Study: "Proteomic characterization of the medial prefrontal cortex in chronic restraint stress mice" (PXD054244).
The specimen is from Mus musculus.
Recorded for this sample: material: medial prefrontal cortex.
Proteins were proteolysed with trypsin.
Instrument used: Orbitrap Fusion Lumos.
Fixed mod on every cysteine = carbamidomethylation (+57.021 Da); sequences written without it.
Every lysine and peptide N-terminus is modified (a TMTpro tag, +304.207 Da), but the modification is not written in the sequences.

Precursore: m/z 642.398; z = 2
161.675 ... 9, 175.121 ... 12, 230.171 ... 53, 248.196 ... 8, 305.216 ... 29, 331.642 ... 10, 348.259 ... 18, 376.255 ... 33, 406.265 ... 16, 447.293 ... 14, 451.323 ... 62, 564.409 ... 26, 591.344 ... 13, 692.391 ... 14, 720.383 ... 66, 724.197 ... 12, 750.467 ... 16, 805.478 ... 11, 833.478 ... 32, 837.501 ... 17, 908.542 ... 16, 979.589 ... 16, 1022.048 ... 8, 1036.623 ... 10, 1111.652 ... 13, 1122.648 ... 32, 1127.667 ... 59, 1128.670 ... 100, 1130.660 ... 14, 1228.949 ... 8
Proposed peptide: AASGEIK
Certainty: confident
PTMs: only the fixed ones | Theoretical neutral mass: 1282.7742 Da | Share of listed intensity explained: 49% | Cleavages seen: 6 of 6 | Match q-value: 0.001 | Source protein: Isopentenyl-diphosphate Delta-isomerase 1 (Idi1, P58044) | Taxon: Mus musculus | Order not shown by the fragments: none
Assignments: {"cleaved tag": 305.216, "a1": 348.259, "b1": 376.255, "b2": 447.293, "y1": 451.323, "y2": 564.409, "b4": 591.344, "a5": 692.391, "b5": 720.383, "y4": 750.467, "a6": 805.478, "b6": 833.478, "y5": 837.501, "y6": 908.542}